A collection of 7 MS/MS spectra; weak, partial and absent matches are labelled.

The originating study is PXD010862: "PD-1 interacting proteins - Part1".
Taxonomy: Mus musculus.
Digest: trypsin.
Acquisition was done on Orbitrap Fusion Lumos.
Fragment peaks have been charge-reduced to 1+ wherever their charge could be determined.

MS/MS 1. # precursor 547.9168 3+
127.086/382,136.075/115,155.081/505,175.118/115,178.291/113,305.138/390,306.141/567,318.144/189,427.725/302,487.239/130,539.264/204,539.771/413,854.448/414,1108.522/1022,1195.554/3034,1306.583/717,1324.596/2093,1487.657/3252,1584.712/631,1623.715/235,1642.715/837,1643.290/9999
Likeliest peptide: GPYESGSGHSSGLGH[+57.0215]R [unlikely]; else GPYESGSGH[+57.0215]SSGLGHR [unlikely]
The peaks do not settle the modification site.
Identified fragments (top candidate): y14 = 1487.66, y12 = 1195.55, y13 = 1324.60, y11 = 1108.52, y13-H2O = 1306.58, y15 = 1584.71, b2 = 155.08, a2 = 127.09, b3 = 318.14, imm. Y = 136.08, y1 = 175.12

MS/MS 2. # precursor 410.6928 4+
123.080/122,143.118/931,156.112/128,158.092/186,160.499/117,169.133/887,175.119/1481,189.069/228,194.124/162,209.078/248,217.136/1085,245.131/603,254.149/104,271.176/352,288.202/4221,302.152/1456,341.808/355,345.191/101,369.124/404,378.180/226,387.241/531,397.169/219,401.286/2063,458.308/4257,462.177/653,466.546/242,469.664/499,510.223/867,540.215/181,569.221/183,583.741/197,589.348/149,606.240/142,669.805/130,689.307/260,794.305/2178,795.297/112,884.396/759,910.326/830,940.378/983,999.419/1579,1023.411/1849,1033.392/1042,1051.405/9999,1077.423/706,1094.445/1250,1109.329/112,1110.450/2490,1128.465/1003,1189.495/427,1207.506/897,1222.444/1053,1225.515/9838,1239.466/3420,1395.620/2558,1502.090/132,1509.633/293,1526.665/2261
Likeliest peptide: IMGIPEDEQMGLLR + a calcium ion in place of two protons (+37.947 Da) (site open) [probable]
From protein: Myosin-9 (Myh9, Q8VDD5)
Position in protein: 328-341
Identified fragments: b9 = 1051.41, y10 = 1225.52, y4 = 458.31, y2 = 288.20, b11 = 1239.47, y12 = 1395.62, y9-H2O = 1110.45, y13 = 1526.67, y3 = 401.29, a9 = 1023.41, y8 = 999.42, y1 = 175.12, b3 = 302.15, a2 = 217.14, b11-NH3 = 1222.44, b9-H2O = 1033.39, y9 = 1128.47, y10-H2O = 1207.51, y7 = 884.40, b2 = 245.13, y2-NH3 = 271.18, y13-NH3 = 1509.63, y12-H2O++ = 689.31, MG internal = 189.07, y1-NH3 = 158.09, y5 = 589.35, y11++ = 669.81

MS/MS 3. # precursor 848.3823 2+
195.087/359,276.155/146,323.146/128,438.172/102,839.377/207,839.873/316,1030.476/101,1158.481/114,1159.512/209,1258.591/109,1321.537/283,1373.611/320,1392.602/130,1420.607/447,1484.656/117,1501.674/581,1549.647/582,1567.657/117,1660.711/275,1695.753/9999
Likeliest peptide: GHQDVEAAQAEYVEK plus a sodium ion in place of a proton (+21.982 Da), site not determined [probable]
From protein: Propionyl-CoA carboxylase beta chain, mitochondrial (Pccb, Q99MN9)
Position in protein: 477-491
Identified fragments: p = 1695.75, b14 = 1549.65, y13 = 1501.67, b13 = 1420.61, b2 = 195.09, y12 = 1373.61, p-NH3++ = 839.87, b12 = 1321.54, y10 = 1159.51, p-H2O++ = 839.38, y2 = 276.16, a13 = 1392.60, b3 = 323.15, y13-NH3 = 1484.66, b11 = 1158.48, y11 = 1258.59, b4 = 438.17, y9 = 1030.48

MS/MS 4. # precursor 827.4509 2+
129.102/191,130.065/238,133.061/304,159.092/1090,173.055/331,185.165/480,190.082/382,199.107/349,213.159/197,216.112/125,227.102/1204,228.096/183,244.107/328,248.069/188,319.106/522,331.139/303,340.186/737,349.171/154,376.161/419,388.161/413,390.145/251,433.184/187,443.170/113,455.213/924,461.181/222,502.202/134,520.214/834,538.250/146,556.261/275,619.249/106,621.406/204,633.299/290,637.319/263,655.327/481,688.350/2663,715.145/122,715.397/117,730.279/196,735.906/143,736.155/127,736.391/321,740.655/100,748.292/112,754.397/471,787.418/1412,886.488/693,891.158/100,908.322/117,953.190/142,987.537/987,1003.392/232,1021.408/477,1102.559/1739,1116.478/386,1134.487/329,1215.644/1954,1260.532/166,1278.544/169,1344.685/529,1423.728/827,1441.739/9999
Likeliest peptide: LVPELDTVVPLES[+27.9949]SK [possible]; else LVPELDTVVPLESS[+27.9949]K [possible]
The peaks do not settle the modification site.
From protein: Propionyl-CoA carboxylase beta chain, mitochondrial (Pccb, Q99MN9)
Position in protein: 300-314
Identified fragments (top candidate): y13 = 1441.74, y6 = 688.35, y11 = 1215.64, y10 = 1102.56, y7 = 787.42, PE internal = 227.10, y9 = 987.54, PELD internal = 455.21, y13-H2O = 1423.73, PEL internal = 340.19, y8 = 886.49, y12 = 1344.69, PELDTV internal = 655.33, a2 = 185.17, PE-CO internal = 199.11, PELDT internal = 556.26, b2 = 213.16, y1-H2O = 129.10, y3 = 349.17

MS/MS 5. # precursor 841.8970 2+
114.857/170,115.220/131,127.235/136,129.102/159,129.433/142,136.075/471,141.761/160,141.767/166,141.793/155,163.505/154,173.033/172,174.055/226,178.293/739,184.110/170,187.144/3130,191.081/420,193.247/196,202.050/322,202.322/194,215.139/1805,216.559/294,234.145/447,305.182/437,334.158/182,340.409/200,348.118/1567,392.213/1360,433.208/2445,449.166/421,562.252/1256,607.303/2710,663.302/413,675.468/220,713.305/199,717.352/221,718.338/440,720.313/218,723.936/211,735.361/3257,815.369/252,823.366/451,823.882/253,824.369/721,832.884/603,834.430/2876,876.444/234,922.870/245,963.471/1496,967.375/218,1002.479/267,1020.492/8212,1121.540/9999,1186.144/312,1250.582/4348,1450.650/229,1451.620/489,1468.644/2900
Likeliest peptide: TLW[+31.9898]ETGEVQSQSASK [probable]
Modifications: dioxidation on W3
From protein: Lymphocyte-specific protein 1 (Lsp1, P19973)
Position in protein: 256-270
Identified fragments: y11 = 1121.54, y10 = 1020.49, y12 = 1250.58, y7 = 735.36, a2 = 187.14, y13 = 1468.64, y8 = 834.43, y6 = 607.30, b3 = 433.21, b2 = 215.14, W[+31.9898]E internal = 348.12, y9 = 963.47, y4 = 392.21, b4 = 562.25, p-H2O++ = 832.88, y13-NH3 = 1451.62, y2 = 234.15, y7-NH3 = 718.34, y3 = 305.18, W[+31.9898]ET internal = 449.17, b5 = 663.30, y10-H2O = 1002.48, y13-H2O = 1450.65, y7-H2O = 717.35, b6 = 720.31, y1-H2O = 129.10

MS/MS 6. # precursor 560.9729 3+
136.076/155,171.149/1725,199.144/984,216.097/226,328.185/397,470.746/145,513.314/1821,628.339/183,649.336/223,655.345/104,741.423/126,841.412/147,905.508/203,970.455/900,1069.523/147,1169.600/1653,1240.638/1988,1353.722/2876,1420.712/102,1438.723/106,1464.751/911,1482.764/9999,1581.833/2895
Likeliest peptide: unidentified

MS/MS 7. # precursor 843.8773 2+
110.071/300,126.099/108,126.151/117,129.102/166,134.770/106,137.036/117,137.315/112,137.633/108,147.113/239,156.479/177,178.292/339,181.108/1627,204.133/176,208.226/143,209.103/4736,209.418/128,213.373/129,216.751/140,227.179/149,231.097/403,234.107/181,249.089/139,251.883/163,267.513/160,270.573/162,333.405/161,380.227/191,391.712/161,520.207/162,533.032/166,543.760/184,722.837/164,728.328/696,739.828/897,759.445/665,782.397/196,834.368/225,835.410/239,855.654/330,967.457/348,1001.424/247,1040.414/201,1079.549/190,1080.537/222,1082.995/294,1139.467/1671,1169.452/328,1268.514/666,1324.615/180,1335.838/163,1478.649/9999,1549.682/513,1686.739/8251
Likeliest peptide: HAPLVEFEEEES[+27.9949]DK [unlikely]
Identified fragments: y12 = 1478.65, p = 1686.74, b2 = 209.10, a2 = 181.11, y12++ = 739.83, y10 = 1268.51, y13 = 1549.68, y9 = 1169.45, imm. H = 110.07, y1 = 147.11, y1-H2O = 129.10